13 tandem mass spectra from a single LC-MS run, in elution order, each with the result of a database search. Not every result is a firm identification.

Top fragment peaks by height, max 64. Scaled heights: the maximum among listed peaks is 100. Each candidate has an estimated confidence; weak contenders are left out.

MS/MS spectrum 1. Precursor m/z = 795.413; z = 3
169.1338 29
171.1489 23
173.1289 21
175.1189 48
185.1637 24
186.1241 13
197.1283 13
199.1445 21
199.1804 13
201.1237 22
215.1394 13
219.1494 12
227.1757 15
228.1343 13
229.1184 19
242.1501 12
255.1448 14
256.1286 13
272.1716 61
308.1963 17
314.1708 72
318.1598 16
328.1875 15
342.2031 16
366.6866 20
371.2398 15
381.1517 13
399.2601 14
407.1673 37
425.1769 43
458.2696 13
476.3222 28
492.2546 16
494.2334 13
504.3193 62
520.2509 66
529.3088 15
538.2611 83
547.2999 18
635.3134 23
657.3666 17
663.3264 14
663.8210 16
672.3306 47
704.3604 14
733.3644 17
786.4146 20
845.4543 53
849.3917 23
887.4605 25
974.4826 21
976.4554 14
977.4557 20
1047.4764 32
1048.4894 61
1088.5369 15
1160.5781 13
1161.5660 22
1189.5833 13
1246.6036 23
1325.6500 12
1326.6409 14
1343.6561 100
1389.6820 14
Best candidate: (+42.01)-SGHTLPPLPVPGTNSTEQASVPR
Reliability: very high, 99%
PTMs: acetylation on the N-terminus
Monoisotopic mass: 2383.2132 Da
Share of listed intensity explained: 62%
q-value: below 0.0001
Precursor neutral mass: 2383.217 Da
Peak annotations: y13 = 1343.66 | b5 = 538.26 | b5-H2O = 520.25 | int. PPLPV = 504.32 | y2 = 272.17 | b8 = 845.45 | y1 = 175.12 | y13++ = 672.33 | b4 = 425.18 | b4-H2O = 407.17 | int. PV-CO = 169.13 | y8 = 887.46 | y12 = 1246.60 | b6 = 635.31 | y9 = 974.48 | y7 = 786.41 | b7++ = 366.69 | int. LPP = 308.20 | y6 = 657.37 | b6++ = 318.16 | y13-NH3++ = 663.82 | y5 = 529.31 | y3 = 371.24 | y10 = 1088.54 | y13-H2O++ = 663.33 | y2-NH3 = 255.14 | y13-NH3 = 1326.64 | y3++ = 186.12 | int. PV = 197.13 | int. TL = 215.14 | int. PGT = 256.13 | y11 = 1189.58 | y4 = 458.27 | y13-H2O = 1325.65

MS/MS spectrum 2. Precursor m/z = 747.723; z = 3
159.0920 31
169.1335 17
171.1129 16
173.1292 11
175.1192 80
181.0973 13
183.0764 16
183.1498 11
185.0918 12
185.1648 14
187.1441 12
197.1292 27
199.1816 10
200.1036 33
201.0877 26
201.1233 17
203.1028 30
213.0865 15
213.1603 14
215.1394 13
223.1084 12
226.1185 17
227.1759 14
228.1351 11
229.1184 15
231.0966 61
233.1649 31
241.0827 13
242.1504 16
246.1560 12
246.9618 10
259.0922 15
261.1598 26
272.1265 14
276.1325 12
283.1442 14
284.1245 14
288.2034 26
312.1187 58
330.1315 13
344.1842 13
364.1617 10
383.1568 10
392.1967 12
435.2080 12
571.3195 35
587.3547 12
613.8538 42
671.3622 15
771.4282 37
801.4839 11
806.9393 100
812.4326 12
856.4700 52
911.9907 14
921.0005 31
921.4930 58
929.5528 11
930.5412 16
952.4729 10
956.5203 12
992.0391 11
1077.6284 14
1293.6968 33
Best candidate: EEAAEVASLDVANIISGSGRPR
Reliability: high, 90%
PTMs: none
Monoisotopic mass: 2240.1397 Da
Share of listed intensity explained: 52%
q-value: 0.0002
Precursor neutral mass: 2240.147 Da
Peak annotations: y16++ = 806.94 | y1 = 175.12 | a2 = 231.10 | b3-H2O = 312.12 | y17++ = 856.47 | y12++ = 613.85 | y15++ = 771.43 | y18++ = 921.00 | int. EA = 201.09 | int. SL = 201.12 | int. EA-H2O = 183.08 | int. VA = 171.11 | b2 = 259.09 | y13++ = 671.36 | int. EV = 229.12 | int. EAA = 272.13 | y18-H2O++ = 911.99 | int. II = 227.18 | b2-H2O = 241.08 | b3 = 330.13 | y8-NH3 = 812.43 | y19++ = 956.52 | y20++ = 992.04 | int. SL-CO = 173.13 | int. NI = 228.14 | b4-H2O = 383.16 | int. II-CO = 199.18

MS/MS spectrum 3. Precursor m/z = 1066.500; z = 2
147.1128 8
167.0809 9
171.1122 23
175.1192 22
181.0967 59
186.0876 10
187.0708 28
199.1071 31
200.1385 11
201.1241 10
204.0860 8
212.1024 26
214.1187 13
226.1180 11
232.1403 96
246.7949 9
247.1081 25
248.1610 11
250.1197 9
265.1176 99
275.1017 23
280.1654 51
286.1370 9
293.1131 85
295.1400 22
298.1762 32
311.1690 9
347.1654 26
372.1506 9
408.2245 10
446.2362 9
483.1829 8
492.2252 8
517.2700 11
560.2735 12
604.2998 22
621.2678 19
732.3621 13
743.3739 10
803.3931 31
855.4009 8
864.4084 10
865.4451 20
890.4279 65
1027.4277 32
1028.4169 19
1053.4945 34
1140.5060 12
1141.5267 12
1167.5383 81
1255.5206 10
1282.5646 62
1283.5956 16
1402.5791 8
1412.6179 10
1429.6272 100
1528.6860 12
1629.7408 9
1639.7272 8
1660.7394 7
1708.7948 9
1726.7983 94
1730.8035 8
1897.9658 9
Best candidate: EYIPTVFDNYSAQSAVDGR
Reliability: very high, 99%
PTMs: none
Monoisotopic mass: 2130.9858 Da
Share of listed intensity explained: 72%
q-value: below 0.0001
Precursor neutral mass: 2130.985 Da
Peak annotations: y13 = 1429.63 | a2 = 265.12 | y2 = 232.14 | y16 = 1726.80 | b2 = 293.11 | y11 = 1167.54 | y9 = 890.43 | y12 = 1282.56 | int. PT-H2O = 181.10 | int. PTV-H2O = 280.17 | y10 = 1053.49 | int. PTV = 298.18 | int. PT = 199.11 | y8 = 803.39 | y3 = 347.17 | b2-H2O = 275.10 | int. AV = 171.11 | y1 = 175.12 | b5 = 604.30 | y7 = 732.36 | b13 = 1528.69 | int. PTVFD = 560.27 | y5 = 517.27 | int. TV = 201.12 | y13-NH3 = 1412.62 | y15 = 1629.74 | y16-H2O = 1708.79 | int. AVD = 286.14 | y4 = 446.24 | y16-NH3++ = 855.40

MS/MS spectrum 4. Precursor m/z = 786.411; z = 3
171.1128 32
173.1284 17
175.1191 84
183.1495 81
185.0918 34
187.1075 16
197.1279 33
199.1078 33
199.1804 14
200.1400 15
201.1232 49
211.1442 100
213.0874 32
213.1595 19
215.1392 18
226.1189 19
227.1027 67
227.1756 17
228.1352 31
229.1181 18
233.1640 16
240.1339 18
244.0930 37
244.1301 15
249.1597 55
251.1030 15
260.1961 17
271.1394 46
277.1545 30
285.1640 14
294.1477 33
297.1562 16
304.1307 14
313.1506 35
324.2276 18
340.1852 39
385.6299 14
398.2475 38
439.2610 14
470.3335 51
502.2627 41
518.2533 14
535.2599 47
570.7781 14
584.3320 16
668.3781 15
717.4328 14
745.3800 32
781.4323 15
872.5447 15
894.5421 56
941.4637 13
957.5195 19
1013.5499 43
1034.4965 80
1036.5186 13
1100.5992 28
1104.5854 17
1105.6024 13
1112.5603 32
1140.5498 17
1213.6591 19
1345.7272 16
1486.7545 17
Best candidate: RQIWQDNQALFGDEVSPLLK
Reliability: high, 90%
PTMs: none
Monoisotopic mass: 2356.2175 Da
Share of listed intensity explained: 16%
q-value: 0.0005
Precursor neutral mass: 2356.211 Da
Peak annotations: y4 = 470.33 | b8++ = 535.26 | b3 = 398.25 | a9 = 1112.56 | y9 = 957.52 | y2 = 260.20 | y10 = 1104.59 | b9 = 1140.55 | b4 = 584.33 | b9++ = 570.78 | b2 = 285.16 | b7 = 941.46

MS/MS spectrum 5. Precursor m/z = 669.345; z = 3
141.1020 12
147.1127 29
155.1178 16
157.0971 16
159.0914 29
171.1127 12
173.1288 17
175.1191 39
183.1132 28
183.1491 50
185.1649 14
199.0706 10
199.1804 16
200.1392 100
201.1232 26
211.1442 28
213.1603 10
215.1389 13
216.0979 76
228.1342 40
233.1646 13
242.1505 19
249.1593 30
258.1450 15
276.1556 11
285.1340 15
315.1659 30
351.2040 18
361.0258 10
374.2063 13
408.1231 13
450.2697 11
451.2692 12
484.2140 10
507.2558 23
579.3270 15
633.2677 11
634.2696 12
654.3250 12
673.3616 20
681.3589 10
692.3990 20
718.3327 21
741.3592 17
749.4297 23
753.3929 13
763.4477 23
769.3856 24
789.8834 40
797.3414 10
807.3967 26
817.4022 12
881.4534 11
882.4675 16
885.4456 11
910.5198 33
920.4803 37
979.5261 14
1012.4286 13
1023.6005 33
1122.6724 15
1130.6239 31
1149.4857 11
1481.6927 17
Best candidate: NIISPPWDFREFEVEK
Reliability: high, 90%
PTMs: none
Monoisotopic mass: 2004.9945 Da
Share of listed intensity explained: 22%
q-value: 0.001
Precursor neutral mass: 2005.013 Da
Peak annotations: a2 = 200.14 | y12++ = 789.88 | b2 = 228.13 | W immonium = 159.09 | y1 = 147.11 | b13-H2O++ = 807.40 | y11++ = 741.36 | y2-H2O = 258.15 | y2 = 276.16

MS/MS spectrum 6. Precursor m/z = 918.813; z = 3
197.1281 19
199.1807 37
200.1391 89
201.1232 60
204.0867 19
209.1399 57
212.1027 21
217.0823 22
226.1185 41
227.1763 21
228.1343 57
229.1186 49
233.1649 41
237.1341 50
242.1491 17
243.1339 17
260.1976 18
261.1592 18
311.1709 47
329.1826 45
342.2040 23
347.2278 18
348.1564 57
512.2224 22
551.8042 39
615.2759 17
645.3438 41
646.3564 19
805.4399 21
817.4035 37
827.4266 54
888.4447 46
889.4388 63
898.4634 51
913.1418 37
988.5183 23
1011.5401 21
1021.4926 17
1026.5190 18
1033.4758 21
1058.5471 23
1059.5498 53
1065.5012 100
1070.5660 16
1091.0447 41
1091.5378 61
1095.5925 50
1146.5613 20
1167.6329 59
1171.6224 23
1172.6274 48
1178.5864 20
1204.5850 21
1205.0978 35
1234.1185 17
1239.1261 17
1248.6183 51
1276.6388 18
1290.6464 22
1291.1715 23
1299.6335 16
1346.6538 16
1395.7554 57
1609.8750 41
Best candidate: (+42.01)-ASREEVLALQAEVAQREEELNSLK
Reliability: high, 90%
PTMs: acetylation on the N-terminus
Monoisotopic mass: 2753.4196 Da
Share of listed intensity explained: 18%
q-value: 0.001
Precursor neutral mass: 2753.417 Da
Peak annotations: b19++ isotope = 1091.54 | b7 = 827.43 | b8 = 898.46 | b19++ = 1091.04 | prec-NH3+++ = 913.14 | b9 = 1011.54 | b21++ = 1204.59 | y2 = 260.20 | b18++ = 1026.52 | y3 = 347.23 | b5 = 615.28 | b22-H2O++ = 1239.13 | y11-NH3 = 1299.63 | y19++ = 1070.57

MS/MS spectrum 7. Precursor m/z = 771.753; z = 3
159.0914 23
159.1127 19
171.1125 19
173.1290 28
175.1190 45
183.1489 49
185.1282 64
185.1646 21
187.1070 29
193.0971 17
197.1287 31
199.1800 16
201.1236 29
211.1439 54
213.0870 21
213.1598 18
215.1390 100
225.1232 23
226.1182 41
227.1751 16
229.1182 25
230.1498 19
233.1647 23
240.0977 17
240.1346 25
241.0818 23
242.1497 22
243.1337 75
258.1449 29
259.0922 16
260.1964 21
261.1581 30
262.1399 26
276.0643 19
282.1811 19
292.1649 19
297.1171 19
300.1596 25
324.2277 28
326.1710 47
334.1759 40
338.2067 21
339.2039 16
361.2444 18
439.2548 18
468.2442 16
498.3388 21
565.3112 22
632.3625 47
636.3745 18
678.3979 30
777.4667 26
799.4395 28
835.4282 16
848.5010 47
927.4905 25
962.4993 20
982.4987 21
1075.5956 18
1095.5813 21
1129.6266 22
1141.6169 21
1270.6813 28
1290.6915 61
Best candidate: ALDPLLYEKETLQYFQTLK
Reliability: high, 90%
PTMs: none
Monoisotopic mass: 2312.2304 Da
Share of listed intensity explained: 14%
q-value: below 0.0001
Precursor neutral mass: 2312.237 Da
Peak annotations: b2 = 185.13 | y6 = 799.44 | y10 = 1270.68 | y7 = 927.49 | b3 = 300.16 | y9 = 1141.62 | y2 = 260.20 | y5 = 636.37 | y3 = 361.24
Looks chimeric with: QGQYSPMAIEEQVAVIYAGVR [z=3] - y1 = 175.12 | y5 = 565.31 | y6 = 678.40 | y7 = 777.47 | y8 = 848.50

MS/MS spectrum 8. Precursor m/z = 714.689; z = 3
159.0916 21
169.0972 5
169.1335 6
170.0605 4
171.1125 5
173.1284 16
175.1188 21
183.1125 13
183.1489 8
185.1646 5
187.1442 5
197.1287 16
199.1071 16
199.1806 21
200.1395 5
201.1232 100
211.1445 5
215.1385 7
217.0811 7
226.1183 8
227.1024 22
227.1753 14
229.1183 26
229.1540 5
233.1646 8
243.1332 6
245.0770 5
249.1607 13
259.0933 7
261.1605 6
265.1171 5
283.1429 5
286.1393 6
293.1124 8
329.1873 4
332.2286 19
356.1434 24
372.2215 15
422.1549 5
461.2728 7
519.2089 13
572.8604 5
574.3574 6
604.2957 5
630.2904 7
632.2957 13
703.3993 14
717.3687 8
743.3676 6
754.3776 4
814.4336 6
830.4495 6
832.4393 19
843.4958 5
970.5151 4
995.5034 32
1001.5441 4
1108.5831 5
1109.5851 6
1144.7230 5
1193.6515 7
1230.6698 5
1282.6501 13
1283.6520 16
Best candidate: DLPEEYLSSIYEEIEGKK
Reliability: very high, 99%
PTMs: none
Monoisotopic mass: 2141.0416 Da
Share of listed intensity explained: 45%
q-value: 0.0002
Precursor neutral mass: 2141.045 Da
Peak annotations: a2 = 201.12 | y8 = 995.50 | b2 = 229.12 | int. PEE = 356.14 | y3 = 332.23 | y7 = 832.44 | y11 isotope = 1283.65 | y6 = 703.40 | int. PEEYL = 632.30 | y11 = 1282.65 | int. PEEY = 519.21 | y4 = 461.27 | y7-H2O = 814.43 | y5 = 574.36 | y9 isotope = 1109.59 | int. EEY = 422.15 | y9 = 1108.58

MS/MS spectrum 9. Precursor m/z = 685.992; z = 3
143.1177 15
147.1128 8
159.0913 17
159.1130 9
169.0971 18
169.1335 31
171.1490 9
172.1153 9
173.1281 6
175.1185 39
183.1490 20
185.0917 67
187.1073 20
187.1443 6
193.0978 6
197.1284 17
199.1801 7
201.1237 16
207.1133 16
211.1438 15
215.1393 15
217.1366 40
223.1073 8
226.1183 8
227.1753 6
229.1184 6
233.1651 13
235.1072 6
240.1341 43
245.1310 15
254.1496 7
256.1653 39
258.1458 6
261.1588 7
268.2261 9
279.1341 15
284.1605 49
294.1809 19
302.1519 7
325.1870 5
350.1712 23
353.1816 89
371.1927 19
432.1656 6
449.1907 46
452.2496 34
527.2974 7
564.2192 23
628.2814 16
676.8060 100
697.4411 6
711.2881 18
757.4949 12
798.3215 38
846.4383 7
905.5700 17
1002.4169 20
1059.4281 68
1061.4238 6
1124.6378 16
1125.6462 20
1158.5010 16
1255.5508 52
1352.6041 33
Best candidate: (+42.01)-AAVSVYAPPVGGFSFDNC(+57.02)R
Reliability: very high, 99%
PTMs: acetylation on the N-terminus and carbamidomethylation on C18
Monoisotopic mass: 2054.9520 Da
Share of listed intensity explained: 72%
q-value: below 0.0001
Precursor neutral mass: 2054.954 Da
Peak annotations: y12++ = 676.81 | b4-H2O = 353.18 | y9 = 1059.43 | b2 = 185.09 | y11 = 1255.55 | b3 = 284.16 | y3 = 449.19 | int. AVS-H2O = 240.13 | a3 = 256.17 | y1 = 175.12 | y6 = 798.32 | b5-H2O = 452.25 | y12 = 1352.60 | int. PV-CO = 169.13 | int. SVY = 350.17 | y4 = 564.22 | y8 = 1002.42 | int. VS = 187.11 | int. PPV = 294.18 | b4 = 371.19 | int. AP = 169.10 | y5 = 711.29 | int. PV = 197.13 | y10 = 1158.50 | int. YA-CO = 207.11 | y11++ = 628.28 | int. VS-CO = 159.11 | int. PVG = 254.15 | y3-NH3 = 432.17 | int. AVS = 258.15 | int. YA = 235.11

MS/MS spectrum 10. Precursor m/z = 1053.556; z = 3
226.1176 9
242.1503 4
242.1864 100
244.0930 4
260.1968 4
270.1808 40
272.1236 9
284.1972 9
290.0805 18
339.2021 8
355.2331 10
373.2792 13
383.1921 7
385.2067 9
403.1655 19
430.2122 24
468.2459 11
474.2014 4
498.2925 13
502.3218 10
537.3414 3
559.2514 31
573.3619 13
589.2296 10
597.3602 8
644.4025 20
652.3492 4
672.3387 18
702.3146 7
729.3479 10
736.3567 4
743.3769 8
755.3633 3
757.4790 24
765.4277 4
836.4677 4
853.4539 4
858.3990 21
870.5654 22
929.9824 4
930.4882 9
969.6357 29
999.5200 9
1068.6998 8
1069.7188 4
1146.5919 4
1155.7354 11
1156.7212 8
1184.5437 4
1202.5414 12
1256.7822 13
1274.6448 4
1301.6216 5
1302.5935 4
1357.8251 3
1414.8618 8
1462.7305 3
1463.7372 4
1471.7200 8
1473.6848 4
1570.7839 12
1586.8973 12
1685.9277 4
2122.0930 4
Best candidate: ALVAVTVTDPAPVADYLTSQFYALNYSLR
Reliability: high, 90%
PTMs: none
Monoisotopic mass: 3157.6336 Da
Share of listed intensity explained: 10%
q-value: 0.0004
Precursor neutral mass: 3157.646 Da
Peak annotations: y11-H2O++ = 672.34 | b4 = 355.23 | y8 = 999.52 | b3 = 284.20 | y10 = 1274.64 | y6 = 765.43 | y9 = 1146.59 | y12 isotope = 1463.74 | y7 = 836.47 | y5 = 652.35 | b6-H2O = 537.34 | y12 = 1462.73

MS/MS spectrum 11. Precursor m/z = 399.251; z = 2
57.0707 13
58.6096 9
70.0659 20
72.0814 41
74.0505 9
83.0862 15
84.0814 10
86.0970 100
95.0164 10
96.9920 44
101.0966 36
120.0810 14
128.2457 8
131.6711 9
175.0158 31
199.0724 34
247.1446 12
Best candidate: FVPPIPK
Reliability: low, 60%
Close rivals: anything else, low, 40%
Precursor neutral mass: 796.487 Da
Peak annotations: L/I immonium = 86.10 | V immonium = 72.08 | P immonium = 70.07 | F immonium = 120.08 | b2 = 247.14 | K-NH3 immonium = 84.08

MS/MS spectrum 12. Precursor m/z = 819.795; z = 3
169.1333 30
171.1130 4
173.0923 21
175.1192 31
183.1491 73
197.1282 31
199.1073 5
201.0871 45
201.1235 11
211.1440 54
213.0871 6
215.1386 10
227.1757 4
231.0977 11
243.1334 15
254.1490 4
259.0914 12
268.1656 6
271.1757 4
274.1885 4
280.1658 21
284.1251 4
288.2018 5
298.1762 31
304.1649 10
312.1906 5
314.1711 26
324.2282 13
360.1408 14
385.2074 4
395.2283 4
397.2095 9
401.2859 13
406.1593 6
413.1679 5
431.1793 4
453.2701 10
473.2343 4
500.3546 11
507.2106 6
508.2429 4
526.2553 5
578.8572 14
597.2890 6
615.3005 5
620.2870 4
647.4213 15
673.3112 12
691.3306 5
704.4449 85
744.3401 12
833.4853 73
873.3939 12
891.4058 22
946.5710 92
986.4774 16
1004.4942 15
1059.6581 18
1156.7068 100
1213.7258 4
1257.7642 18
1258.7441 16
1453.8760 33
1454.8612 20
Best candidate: AELATEEFLPVTPILEGFVILR
Reliability: very high, 99%
PTMs: none
Monoisotopic mass: 2456.3567 Da
Share of listed intensity explained: 91%
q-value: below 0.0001
Precursor neutral mass: 2456.363 Da
Peak annotations: y10 = 1156.71 | y8 = 946.57 | y6 = 704.44 | y7 = 833.49 | int. LP-CO = 183.15 | int. LP = 211.14 | b2 = 201.09 | y13 = 1453.88 | y1 = 175.12 | int. PV = 197.13 | int. PVT = 298.18 | int. PV-CO = 169.13 | b3 = 314.17 | b8 = 891.41 | int. PVT-H2O = 280.17 | a2 = 173.09 | y9 = 1059.66 | y11 = 1257.76 | b9-H2O = 986.48 | b9 = 1004.49 | int. EL = 243.13 | y5 = 647.42 | y10++ = 578.86 | int. TEE = 360.14 | int. PIL = 324.23 | y3 = 401.29 | b7 = 744.34 | b8-H2O = 873.39 | int. EE = 259.09 | y4 = 500.35 | int. TE = 231.10 | int. VT = 201.12 | int. GFV = 304.16 | int. PILE = 453.27 | int. EL-CO = 215.14 | int. EEF = 406.16 | b6-H2O = 597.29 | int. TE-H2O = 213.09 | int. TEEF = 507.21 | int. TPI = 312.19 | int. TP = 199.11 | y2 = 288.20 | b6 = 615.30 | int. ATEE = 431.18 | b4 = 385.21 | int. TP-CO = 171.11 | y2-NH3 = 271.18 | int. IL = 227.18 | int. PVTP = 395.23

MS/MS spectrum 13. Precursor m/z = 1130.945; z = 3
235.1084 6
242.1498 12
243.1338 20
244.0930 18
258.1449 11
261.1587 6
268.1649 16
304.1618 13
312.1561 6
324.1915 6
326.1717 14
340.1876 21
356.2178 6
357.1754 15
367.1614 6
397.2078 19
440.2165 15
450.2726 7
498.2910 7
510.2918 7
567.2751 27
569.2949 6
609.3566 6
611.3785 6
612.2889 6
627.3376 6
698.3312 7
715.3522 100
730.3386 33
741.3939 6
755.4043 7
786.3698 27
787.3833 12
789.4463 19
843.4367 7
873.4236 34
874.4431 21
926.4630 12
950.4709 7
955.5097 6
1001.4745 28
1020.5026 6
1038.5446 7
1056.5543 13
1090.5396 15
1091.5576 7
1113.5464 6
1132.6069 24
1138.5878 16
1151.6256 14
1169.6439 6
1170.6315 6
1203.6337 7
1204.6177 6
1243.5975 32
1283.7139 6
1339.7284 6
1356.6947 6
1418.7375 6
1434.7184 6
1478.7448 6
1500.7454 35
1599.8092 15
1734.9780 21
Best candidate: LLAEALESQTLLGPLELVGSLLEQSAPWQER
Reliability: high, 90%
PTMs: none
Monoisotopic mass: 3389.8082 Da
Share of listed intensity explained: 47%
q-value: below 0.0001
Precursor neutral mass: 3389.813 Da
Peak annotations: y5 = 715.35 | y13 = 1500.75 | y7 = 873.42 | y10 = 1243.60 | y8 = 1001.47 | int. PLE = 340.19 | int. GPLE = 397.21 | int. LGP = 268.16 | y14 = 1599.81 | b11-H2O = 1151.63 | y2 = 304.16 | b10 = 1056.55 | int. GSL = 258.14 | b10-H2O = 1038.54 | b5 = 498.29 | y5-NH3 = 698.33 | y11 = 1356.69 | b6 = 611.38 | b13 = 1339.73 | int. LEL = 356.22 | b9 = 955.51 | b11 = 1169.64 | int. PLELVG = 609.36

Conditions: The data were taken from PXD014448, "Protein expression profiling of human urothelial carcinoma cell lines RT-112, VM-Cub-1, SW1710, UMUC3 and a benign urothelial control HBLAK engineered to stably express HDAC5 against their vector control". Origin (species): Homo sapiens. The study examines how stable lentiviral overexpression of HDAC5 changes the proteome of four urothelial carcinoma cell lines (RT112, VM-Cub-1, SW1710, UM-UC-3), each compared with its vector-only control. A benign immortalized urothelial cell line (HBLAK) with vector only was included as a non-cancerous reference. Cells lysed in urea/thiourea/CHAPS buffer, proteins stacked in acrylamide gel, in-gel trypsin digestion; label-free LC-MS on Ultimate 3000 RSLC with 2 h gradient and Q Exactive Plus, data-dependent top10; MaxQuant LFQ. Sample conditions: strain: RT-112; material: cultured cells; genotype: empty vector control; health: urothelial carcinoma; medium: DMEM GlutaMAX with 10% fetal calf serum. The proteins underwent trypsin digestion. The technique used to fragment the peptides was HCD.